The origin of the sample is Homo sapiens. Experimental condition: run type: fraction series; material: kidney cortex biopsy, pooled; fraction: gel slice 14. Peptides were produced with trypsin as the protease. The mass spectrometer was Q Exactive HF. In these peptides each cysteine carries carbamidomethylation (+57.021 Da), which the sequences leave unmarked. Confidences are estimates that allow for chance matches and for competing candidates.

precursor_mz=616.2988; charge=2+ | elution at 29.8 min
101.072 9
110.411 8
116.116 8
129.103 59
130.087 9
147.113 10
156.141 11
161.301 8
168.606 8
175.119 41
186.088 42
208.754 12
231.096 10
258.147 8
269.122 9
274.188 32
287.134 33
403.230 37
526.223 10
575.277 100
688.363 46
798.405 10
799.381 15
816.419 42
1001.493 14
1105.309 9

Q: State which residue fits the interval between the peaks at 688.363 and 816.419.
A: The gap amounts to 128.056; the matching residue is glutamine (Q) at residue mass 128.059.

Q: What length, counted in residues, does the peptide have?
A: Length: 11 residues.

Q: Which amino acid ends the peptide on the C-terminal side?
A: The residue is arginine (R).

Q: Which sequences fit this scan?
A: ETGQQIGDEVR, probability 0.99

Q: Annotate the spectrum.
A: 575.28 -> y5; 688.36 -> y6; 816.42 -> y7; 186.09 -> internal GQ; 175.12 -> y1; 403.23 -> y3; 287.13 -> internal TGQ; 274.19 -> y2; 799.38 -> y7-NH3; 1001.49 -> y9; 231.10 -> b2; 526.22 -> b5-H2O; 798.41 -> y7-H2O; 269.12 -> internal TGQ-H2O; 101.07 -> imm. Q

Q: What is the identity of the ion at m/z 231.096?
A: The ion b2 accounts for m/z 231.096: the first 2 residues (ET), charge 1+.